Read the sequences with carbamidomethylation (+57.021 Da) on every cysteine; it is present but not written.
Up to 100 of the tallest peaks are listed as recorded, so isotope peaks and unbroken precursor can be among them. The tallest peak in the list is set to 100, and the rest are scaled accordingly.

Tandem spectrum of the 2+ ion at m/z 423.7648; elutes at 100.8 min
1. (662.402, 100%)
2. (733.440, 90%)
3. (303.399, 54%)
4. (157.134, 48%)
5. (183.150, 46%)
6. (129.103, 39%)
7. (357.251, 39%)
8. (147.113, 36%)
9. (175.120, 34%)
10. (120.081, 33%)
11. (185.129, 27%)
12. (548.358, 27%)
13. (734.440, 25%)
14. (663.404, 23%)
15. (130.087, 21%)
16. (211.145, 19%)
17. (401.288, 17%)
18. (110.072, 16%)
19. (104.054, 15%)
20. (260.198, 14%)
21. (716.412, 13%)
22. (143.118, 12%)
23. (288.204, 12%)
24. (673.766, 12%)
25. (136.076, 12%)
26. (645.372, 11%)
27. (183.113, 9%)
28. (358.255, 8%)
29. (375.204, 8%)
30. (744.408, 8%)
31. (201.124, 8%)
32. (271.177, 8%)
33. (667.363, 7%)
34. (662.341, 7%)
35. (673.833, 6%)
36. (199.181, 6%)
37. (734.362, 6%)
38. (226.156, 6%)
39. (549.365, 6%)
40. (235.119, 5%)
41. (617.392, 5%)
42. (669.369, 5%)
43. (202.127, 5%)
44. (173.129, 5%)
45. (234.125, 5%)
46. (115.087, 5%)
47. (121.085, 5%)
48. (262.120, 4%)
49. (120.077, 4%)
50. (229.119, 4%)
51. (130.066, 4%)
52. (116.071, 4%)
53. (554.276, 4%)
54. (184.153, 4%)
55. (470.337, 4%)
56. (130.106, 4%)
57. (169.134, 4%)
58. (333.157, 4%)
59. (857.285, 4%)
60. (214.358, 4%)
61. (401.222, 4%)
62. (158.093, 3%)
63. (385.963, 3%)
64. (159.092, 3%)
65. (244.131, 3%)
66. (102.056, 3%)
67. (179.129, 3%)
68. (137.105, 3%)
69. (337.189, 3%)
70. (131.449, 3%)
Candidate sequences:
#1 IANFLIR (99%)
Modified residues: none
Molecular formula: C40H67N11O9
Monoisotopic mass: 845.5123 Da
Mass error: +3.2 ppm
Explained intensity: 50%
Measured neutral mass: 845.515 Da
Stretches of unproven order: none
Peak assignments:
imm. F: 120.081
imm. F iso1: 121.085
a(2): 157.134
y(1)-NH3: 158.093
y(1): 175.120
b(2): 185.129
int NF-CO: 234.125
int NF: 262.120
a(3): 271.177
y(2): 288.204
int ANF: 333.157
int NFL: 375.204
y(3): 401.288
y(4): 548.358
y(4) iso1: 549.365
y(5)-NH3: 645.372
y(5): 662.402
y(5) iso1: 663.404
y(6)-NH3: 716.412
y(6): 733.440
y(6) iso1: 734.440

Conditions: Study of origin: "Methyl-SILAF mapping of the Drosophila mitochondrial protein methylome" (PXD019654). The sample analysed here came from Drosophila melanogaster. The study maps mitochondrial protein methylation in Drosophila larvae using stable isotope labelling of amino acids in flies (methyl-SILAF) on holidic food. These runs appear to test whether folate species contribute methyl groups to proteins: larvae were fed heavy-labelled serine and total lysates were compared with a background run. Cleaved with trypsin. Peptides were fragmented with HCD.